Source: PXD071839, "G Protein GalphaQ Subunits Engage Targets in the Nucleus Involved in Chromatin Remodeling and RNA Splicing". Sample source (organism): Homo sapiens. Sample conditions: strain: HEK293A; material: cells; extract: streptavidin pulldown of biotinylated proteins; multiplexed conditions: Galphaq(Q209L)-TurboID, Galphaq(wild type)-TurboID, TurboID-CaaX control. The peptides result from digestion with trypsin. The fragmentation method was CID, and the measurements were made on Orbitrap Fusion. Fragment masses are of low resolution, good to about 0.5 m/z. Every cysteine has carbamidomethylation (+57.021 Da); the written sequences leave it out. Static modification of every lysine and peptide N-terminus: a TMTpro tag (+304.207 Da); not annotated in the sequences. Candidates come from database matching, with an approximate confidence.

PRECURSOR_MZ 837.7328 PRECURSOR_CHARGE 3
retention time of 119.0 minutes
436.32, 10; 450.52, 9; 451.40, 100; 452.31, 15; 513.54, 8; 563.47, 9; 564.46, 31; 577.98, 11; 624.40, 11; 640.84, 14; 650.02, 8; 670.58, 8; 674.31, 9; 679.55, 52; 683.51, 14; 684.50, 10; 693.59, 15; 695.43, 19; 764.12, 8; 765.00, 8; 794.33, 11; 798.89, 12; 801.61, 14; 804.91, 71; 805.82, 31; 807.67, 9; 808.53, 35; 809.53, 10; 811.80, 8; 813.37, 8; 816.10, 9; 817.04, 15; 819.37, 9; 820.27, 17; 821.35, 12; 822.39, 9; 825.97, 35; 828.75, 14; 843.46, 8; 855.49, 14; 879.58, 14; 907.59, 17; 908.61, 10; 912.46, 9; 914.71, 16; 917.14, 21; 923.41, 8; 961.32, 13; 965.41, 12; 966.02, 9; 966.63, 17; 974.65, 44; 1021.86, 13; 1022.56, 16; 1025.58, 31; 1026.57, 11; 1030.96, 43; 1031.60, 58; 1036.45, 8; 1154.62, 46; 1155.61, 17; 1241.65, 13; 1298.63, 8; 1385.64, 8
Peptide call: MGMACGLESGSCSAEDLK
Match confidence: confident
Not ruled out: -
Modified residues: only the fixed ones; Calculated mass: 2510.1770 Da; Error: -0.2 ppm; Explained intensity: 55%; Bond coverage: 16 of 17; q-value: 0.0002; Source protein: Transcription factor Dp-1 (TFDP1, Q14186); Protein's organism: Homo sapiens; Order taken from the database: G2-M3
Peaks accounted for:
451.40 y1
564.46 y2
808.53 y4
879.58 y5
966.63 y6
436.32 b1
624.40 b3
695.43 b4
855.49 b5
912.46 b6
1025.58 b7
1154.62 b8
1241.65 b9
1298.63 b10
650.02 b10^2
1385.64 b11
693.59 b11^2
817.04 b13^2
917.14 b15^2
974.65 b16^2
1030.96 b17^2
670.58 y10-18^2
640.84 b10-18^2
843.46 b14-18^2
679.55 y3 or y10^2
452.31 y1+i
809.53 y4+i
1026.57 b7+i
1155.61 b8+i